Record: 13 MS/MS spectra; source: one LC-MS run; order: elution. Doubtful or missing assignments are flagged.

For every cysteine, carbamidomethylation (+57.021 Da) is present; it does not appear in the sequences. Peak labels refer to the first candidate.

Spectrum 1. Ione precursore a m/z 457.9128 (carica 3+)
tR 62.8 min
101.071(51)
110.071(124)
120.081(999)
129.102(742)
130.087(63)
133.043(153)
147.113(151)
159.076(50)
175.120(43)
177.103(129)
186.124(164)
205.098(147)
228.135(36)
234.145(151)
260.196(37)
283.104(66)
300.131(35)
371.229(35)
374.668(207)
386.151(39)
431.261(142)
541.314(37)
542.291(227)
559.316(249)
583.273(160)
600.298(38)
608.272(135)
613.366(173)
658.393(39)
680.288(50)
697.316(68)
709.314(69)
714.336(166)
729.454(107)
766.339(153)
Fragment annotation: y1 +K (147.11); y2 +L (260.20); y4 +GN (431.26); y5 +Q (559.32); y6 +V (658.39); b3 +KLE (371.23); b5 +DN (600.30); b6 +N (714.34); y1-H2O (129.10); y1-NH3 (130.09); y5-NH3 (542.29); b5-NH3 (583.27); b6-NH3 (697.32); int(QGN) (300.13); Imm-Q (101.07)
Proposed peptide: KLEDNNVQGNLK
Match confidence: very strong, 99%
Backbone bonds with an ion: 7 of 11; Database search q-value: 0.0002; Measured neutral mass: 1370.717 Da; Residues whose order the peaks leave open: K1-E3, D4-N5, G9-N10

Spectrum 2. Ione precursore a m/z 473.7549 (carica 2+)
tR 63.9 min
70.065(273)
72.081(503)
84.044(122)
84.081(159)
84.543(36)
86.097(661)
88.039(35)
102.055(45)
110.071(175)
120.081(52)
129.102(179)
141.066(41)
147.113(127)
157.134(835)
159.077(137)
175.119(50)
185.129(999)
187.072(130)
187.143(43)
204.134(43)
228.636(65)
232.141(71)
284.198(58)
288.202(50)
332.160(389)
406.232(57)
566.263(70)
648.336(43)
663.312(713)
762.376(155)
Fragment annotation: y1 +K (147.11); y2 +G (204.13); y4 +TT (406.23); y5 +C (566.26); y6 +P (663.31); y6²⁺ (332.16); y7 +V (762.38); b2 +AI (185.13); b3 +V (284.20); y1-H2O (129.10); a2 (157.13); int(TG-H2O) (141.07); int(TG) (159.08); Imm-P (70.07); Imm-V (72.08); Imm-K-NH3 (84.08); Imm-L/I (86.10)
Proposed peptide: AIVPCTTGK
Match confidence: very strong, 99%
Backbone bonds with an ion: 6 of 8; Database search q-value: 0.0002; Measured neutral mass: 945.495 Da; Residues whose order the peaks leave open: A1-I2

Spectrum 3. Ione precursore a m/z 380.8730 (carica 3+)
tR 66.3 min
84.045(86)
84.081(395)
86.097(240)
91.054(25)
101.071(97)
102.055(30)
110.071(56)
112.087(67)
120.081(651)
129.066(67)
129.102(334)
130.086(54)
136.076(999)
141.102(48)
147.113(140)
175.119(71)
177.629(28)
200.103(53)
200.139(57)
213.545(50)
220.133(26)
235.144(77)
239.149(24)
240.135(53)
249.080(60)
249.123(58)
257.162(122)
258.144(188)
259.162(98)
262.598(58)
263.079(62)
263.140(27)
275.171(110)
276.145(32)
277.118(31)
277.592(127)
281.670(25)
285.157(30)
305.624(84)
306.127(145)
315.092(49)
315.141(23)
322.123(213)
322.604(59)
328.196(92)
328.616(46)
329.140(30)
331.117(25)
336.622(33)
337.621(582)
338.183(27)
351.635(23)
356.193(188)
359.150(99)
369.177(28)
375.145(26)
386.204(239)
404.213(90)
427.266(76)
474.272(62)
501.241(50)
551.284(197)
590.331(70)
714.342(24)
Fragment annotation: y1 +K (147.11); y2 +Q (275.17); y3 +E (404.21); y4 +F (551.28); y4²⁺ (276.15); y5 +Y (714.34); b5 (427.27); b6 +Y (590.33); y1-H2O (129.10); y1-NH3 (130.09); y2-H2O (257.16); y2-NH3 (258.14); y3-H2O (386.20); int(GAA) (200.10); int(KGAA) (328.20); Imm-E-H2O (84.05); Imm-K-NH3 (84.08); Imm-Q (101.07); Imm-E (102.06); Imm-F (120.08); Imm-Y (136.08)
Proposed peptide: VKGAAYFEQK
Match confidence: very strong, 99%
Backbone bonds with an ion: 5 of 9; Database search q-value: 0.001; Measured neutral mass: 1139.597 Da; Residues whose order the peaks leave open: V1-A5

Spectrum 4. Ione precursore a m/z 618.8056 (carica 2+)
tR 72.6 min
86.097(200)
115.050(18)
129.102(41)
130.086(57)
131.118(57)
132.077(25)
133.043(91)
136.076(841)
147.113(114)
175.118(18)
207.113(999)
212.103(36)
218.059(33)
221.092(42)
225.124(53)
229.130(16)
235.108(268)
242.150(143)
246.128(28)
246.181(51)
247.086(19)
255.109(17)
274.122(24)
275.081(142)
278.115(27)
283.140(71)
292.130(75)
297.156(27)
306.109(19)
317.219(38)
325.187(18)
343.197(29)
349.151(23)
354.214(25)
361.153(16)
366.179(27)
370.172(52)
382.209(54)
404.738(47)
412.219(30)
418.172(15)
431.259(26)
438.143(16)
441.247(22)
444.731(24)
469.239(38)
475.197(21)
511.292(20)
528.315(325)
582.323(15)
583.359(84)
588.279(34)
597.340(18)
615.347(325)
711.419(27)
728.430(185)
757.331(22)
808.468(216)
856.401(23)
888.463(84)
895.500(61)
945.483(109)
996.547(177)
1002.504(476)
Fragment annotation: y1 +K (147.11); y2 +V (246.18); y3 +A (317.22); y4 +N (431.26); y5 +P (528.32); y6 +S (615.35); y7 +L (728.43); y8 +C (888.46); y8²⁺ (444.73); y9 +G (945.48); y10 +G (1002.50); b2 +AY (235.11); b3 +G (292.13); b4 +G (349.15); y1-H2O (129.10); y1-NH3 (130.09); y5-NH3 (511.29); y6-H2O (597.34); b3-H2O (274.12); a2 (207.11); int(GG) (115.05); int(PN) (212.10); int(GC) (218.06); int(YG) (221.09); int(GGC) (275.08); int(YGG) (278.12); int(PNA) (283.14); int(CLS) (361.15); int(SPNA) (370.17); int(PNAV) (382.21); int(LSPN) (412.22); int(GCLS) (418.17); int(YGGC) (438.14); Imm-L/I (86.10); Imm-C(cam) (133.04); Imm-Y (136.08)
Proposed peptide: AYGGCLSPNAVK
Match confidence: very strong, 99%
Backbone bonds with an ion: 10 of 11; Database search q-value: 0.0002; Measured neutral mass: 1235.597 Da; Residues whose order the peaks leave open: A1-Y2
Apparently also in the isolation window: IQTSPGAPPTLR, 2+, precursor 619.35. Ions: y1 (175.12); b2 (242.15); b3 (343.20); y5 (583.36); y7 (711.42); y8 (808.47); y9 (895.50); y10 (996.55)

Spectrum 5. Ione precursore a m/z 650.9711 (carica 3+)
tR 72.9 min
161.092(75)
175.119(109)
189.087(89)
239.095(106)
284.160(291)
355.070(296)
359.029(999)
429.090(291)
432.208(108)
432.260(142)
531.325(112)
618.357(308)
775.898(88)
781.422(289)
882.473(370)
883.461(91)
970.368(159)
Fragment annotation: y1 +R (175.12); y4 +AVS (432.26); y5 +V (531.33); y6 +S (618.36); y7 +Y (781.42); y8 +T (882.47); b8 (970.37)
Proposed peptide: VHNECSENVTYSVAVSR
Match confidence: strong, 90%
Backbone bonds with an ion: 7 of 16; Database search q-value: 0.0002; Measured neutral mass: 1949.891 Da; Residues whose order the peaks leave open: V1-N8, A14-S16

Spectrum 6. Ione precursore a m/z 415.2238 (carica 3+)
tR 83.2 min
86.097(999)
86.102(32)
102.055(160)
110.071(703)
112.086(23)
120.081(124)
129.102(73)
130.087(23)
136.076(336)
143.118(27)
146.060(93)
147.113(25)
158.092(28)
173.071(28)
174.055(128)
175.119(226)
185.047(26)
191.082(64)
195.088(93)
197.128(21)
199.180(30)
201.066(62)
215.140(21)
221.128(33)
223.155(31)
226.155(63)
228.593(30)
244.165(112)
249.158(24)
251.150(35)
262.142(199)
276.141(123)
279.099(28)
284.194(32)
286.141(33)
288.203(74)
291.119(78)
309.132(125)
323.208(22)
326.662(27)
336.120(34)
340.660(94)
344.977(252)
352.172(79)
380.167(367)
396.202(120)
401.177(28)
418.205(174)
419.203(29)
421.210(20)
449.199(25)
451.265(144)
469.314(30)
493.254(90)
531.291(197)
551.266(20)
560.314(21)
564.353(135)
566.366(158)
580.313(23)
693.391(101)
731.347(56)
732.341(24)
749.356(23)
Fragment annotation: y1 +R (175.12); y2 +L (288.20); y3 +Y (451.27); y4 +L (564.35); y5 +E (693.39); b2 +HL (251.15); b4 +YH (551.27); b4²⁺ (276.14); b5²⁺ +E (340.66); y1-NH3 (158.09); b3-H2O (396.20); a2 (223.16); Imm-L/I (86.10); Imm-E (102.06); Imm-H (110.07); Imm-R-NH3 (112.09); Imm-Y (136.08)
Proposed peptide: HLYHELYLR
Match confidence: very strong, 99%
Backbone bonds with an ion: 6 of 8; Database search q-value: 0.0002; Measured neutral mass: 1242.650 Da; Residues whose order the peaks leave open: H1-L2, Y3-H4

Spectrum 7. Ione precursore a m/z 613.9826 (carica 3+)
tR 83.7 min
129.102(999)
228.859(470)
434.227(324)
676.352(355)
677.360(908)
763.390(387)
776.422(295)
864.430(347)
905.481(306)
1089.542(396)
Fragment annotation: y4 (434.23); y6 +EI (676.35); y7 +S (763.39); y8 +T (864.43); b7 (677.36); b8 +V (776.42); b9 +E (905.48); y1-H2O (129.10)
Proposed peptide: FKTTAGAVEATSEITEGK
Match confidence: strong, 90%
Backbone bonds with an ion: 7 of 17; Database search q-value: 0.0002; Measured neutral mass: 1838.926 Da; Residues whose order the peaks leave open: F1-A7, E13-I14, T15-K18

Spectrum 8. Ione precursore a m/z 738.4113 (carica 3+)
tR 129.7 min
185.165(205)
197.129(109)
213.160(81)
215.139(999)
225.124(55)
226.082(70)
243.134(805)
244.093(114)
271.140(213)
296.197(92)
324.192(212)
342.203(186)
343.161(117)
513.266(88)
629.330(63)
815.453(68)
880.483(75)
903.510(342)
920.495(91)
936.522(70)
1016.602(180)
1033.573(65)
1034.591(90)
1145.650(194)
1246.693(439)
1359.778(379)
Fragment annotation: y8 (903.51); y9 +I (1016.60); y10 +E (1145.65); y11 +T (1246.69); y12 +L (1359.78); y15²⁺ +NGV (815.45); y17²⁺ +LE (936.52); b2 +EL (243.13); b3 +V (342.20); b2-H2O (225.12); b3-H2O (324.19); a2 (215.14); int(LV-CO) (185.17); int(LV) (213.16); int(EN-H2O) (226.08); int(EN) (244.09); int(NGV) (271.14)
Proposed peptide: ELVLENGVLTEISDAEILKK
Match confidence: strong, 90%
Backbone bonds with an ion: 8 of 19; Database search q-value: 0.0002; Measured neutral mass: 2212.212 Da; Residues whose order the peaks leave open: E1-L2, L4-E5, N6-V8, S13-K20

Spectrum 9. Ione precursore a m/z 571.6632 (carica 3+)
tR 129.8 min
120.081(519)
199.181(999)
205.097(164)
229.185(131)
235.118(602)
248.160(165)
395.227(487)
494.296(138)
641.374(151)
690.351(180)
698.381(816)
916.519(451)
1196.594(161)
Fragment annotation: y2 +TK (248.16); y3 +F (395.23); y4 +V (494.30); y6 +GF (698.38); b8 (916.52); a2 (199.18); int(GF) (205.10); int(PH) (235.12); int(PHIVEN) (690.35); Imm-F (120.08)
Proposed peptide: LLPHIVENVGFVFTK
Match confidence: strong, 90%
Backbone bonds with an ion: 5 of 14; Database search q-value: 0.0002; Measured neutral mass: 1711.968 Da; Residues whose order the peaks leave open: L1-N8, G10-F11, T14-K15

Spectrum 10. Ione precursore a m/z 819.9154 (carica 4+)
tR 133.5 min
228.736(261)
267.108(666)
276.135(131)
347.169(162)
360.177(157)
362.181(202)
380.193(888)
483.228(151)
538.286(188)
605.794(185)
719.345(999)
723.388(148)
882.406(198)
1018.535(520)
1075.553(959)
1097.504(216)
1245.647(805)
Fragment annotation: y8 (1018.54); y9 +G (1075.55); y9²⁺ (538.29); y11 +GL (1245.65); y13²⁺ +SL (723.39); b2 +HE (267.11); b3 +I (380.19); b7 (719.35); b7²⁺ (360.18); b8 +Y (882.41); b10 +TN (1097.50); b11²⁺ +L (605.79); b3-H2O (362.18); b9-H2O²⁺ (483.23); int(QF) (276.14); int(FQA) (347.17)
Proposed peptide: HEIPGGQYTNLQFQAFSLGLGPQFDEVKR
Match confidence: strong, 90%
Backbone bonds with an ion: 10 of 28; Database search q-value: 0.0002; Measured neutral mass: 3275.632 Da; Residues whose order the peaks leave open: H1-E2, P4-Q7, T9-N10, Q12-F16, S17-L18, G19-L20, P22-R29

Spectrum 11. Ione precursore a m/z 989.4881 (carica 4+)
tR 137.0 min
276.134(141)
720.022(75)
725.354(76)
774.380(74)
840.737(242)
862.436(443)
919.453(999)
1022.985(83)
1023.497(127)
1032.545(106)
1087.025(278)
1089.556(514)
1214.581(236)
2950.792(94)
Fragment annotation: y7 (862.44); y8 +G (919.45); y9 +L (1032.55); y10 +G (1089.56); b11 (1214.58); b19²⁺ (1022.99); b20²⁺ +Q (1087.03); int(QF) (276.13)
Proposed peptide: SGNADVYKHEIPGGQYTNLQFQAFSLGLGPQFDEVK
Match confidence: weak, 60%
Competing matches: something else - weak, 40%
Measured neutral mass: 3953.923 Da

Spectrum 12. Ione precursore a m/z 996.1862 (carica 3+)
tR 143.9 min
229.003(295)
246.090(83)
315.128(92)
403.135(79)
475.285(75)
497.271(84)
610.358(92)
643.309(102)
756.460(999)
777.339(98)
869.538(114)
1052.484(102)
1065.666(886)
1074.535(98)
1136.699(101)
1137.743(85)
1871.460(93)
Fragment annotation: y7 (756.46); y8 +I (869.54); y10 +PV (1065.67); y11 +A (1136.70); b6 (777.34); int(AEN) (315.13); int(PISAQ) (497.27); int(PISAQL) (610.36)
Proposed peptide: ENYEQIAGFVQGTVAENAPVIPISAQLK
Match confidence: weak, 60%
Competing matches: something else - weak, 40%
Measured neutral mass: 2985.537 Da

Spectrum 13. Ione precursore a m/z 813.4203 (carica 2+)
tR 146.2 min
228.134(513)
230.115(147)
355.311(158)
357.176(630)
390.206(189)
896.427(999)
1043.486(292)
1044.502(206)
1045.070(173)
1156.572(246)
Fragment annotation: y3 +SQR (390.21); y7 (896.43); y8 +F (1043.49); y9 +L (1156.57); b2 +LN (228.13); b3 +E (357.18)
Proposed peptide: LNEILFPFFDSQR
Match confidence: very strong, 99%
Backbone bonds with an ion: 6 of 12; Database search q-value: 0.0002; Measured neutral mass: 1624.826 Da; Residues whose order the peaks leave open: L1-N2, P7-D10, S11-R13

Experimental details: Sample organism: Caenorhabditis elegans. The study asks how C. elegans encodes a learned salt concentration, and seeks neuronal targets of the kinase PKC-1. Neuron-specific proteins were biotinylated by pan-neuronal TurboID and enriched with streptavidin. Total and phosphopeptide profiles were then compared between pkc-1 loss-of-function mutants and worms expressing gain-of-function pkc-1 pan-neuronally, in triplicate. Sample conditions: material: whole animals, neuronal proteins labelled by TurboID; genotype: pkc-1(nj3) loss of function; pan-neuronal TurboID; time: young adult; extract: streptavidin-enriched proteins, total peptides. Digested with trypsin. Note that the data were acquired on Q Exactive HF with HCD fragmentation.